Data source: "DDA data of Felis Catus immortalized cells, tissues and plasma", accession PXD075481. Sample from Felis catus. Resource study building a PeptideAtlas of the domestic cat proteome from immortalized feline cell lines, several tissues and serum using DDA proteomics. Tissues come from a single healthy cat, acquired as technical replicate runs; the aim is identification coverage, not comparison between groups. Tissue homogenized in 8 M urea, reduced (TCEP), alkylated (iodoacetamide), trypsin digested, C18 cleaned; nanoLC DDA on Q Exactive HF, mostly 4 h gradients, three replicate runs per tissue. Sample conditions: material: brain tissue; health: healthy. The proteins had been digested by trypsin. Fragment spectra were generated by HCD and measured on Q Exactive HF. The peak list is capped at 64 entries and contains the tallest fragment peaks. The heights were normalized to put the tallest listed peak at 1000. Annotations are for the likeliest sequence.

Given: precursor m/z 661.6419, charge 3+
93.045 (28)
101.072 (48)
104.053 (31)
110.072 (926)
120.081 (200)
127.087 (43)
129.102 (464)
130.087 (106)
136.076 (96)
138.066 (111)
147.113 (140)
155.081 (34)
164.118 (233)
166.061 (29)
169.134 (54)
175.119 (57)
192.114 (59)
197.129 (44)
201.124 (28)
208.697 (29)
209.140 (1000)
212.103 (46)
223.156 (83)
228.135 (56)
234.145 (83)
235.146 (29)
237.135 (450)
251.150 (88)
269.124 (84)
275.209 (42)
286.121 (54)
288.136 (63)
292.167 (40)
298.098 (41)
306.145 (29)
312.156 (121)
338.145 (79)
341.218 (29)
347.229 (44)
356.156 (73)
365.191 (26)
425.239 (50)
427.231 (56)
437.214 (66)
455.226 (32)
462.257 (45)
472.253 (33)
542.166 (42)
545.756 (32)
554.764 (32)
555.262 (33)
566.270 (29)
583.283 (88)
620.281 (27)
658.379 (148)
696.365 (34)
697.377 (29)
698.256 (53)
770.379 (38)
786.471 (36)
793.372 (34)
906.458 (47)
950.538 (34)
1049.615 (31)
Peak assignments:
147.113 y1
298.098 b2
542.166 b4
698.256 b6
129.102 y1-H2O
130.087 y1-NH3
338.145 int(EAH)
365.191 int(HNI)
110.072 imm. H
120.081 imm. F
Possible sequences:
* HC[+57.0215]DEVGFNVDEAHNIVK [0.90]
Mods: carbamidomethylation on C2
Chemical formula: C84H127N25O29S
Error: +4.4 ppm
Species: Felis catus
Probably co-isolated: HVPGGGSVQIVYKPVDLSK/3 at m/z 660.70, with y2 234.145, b2 237.135, y3 347.229, y4 462.257, y6 658.379, y7 786.471